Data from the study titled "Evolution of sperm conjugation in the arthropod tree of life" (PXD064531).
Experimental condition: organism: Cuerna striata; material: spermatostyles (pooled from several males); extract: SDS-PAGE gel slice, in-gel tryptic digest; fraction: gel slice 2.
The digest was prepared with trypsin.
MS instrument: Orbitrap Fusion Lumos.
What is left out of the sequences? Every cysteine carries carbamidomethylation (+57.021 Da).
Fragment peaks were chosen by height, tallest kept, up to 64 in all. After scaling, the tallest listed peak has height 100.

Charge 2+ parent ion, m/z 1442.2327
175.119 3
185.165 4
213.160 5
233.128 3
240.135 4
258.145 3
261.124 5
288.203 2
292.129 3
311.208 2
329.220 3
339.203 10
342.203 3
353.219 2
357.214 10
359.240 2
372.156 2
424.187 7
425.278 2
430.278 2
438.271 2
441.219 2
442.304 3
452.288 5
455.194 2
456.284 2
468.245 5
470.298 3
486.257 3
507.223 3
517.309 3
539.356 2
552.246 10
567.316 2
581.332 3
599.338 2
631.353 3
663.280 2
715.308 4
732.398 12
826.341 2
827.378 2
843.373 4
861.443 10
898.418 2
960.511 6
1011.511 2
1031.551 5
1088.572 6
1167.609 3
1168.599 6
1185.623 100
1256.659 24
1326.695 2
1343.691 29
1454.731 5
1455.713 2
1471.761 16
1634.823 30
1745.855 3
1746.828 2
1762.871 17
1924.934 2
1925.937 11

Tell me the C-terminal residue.
It is arginine (R).

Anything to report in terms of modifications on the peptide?
The answer is no.

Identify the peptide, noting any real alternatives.
LVGSIVEPYYQYQSAPGAVETNSAALR (prob. 0.95)

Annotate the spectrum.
{"y1": 175.119, "y2": 288.203, "y3": 359.240, "y4": 430.278, "y5": 517.309, "y6": 631.353, "y7": 732.398, "y8": 861.443, "y9": 960.511, "y10": 1031.551, "y11": 1088.572, "y12": 1185.623, "y13": 1256.659, "y14": 1343.691, "y15": 1471.761, "y16": 1634.823, "y17": 1762.871, "y18": 1925.937, "b2": 213.160, "b4": 357.214, "b5": 470.298, "y12-H2O": 1167.609, "y12-NH3": 1168.599, "y15-NH3": 1454.731, "y17-NH3": 1745.855, "b4-H2O": 339.203, "b5-H2O": 452.288, "a2": 185.165, "a4": 329.220, "a5": 442.304, "PY-CO internal": 233.128, "GSI-H2O internal": 240.135, "GSI internal": 258.145, "PY internal": 261.124, "YQ internal": 292.129, "IVE internal": 342.203, "PYY internal": 424.187, "YYQ internal": 455.194, "QYQS internal": 507.223, "PYYQ internal": 552.246, "PYYQY internal": 715.308, "PYYQYQ internal": 843.373}

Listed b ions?
b2, b4 and b5.

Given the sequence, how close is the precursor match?
That is an error of +2.0 ppm, since the calculated m/z is 1442.2298.

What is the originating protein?
Hemocyanin/hexamerin middle domain-containing protein (g.40478, A0A1B6FQ89, Cuerna arida), residues 386 to 412; the same sequence is also encoded elsewhere (other genes: 1).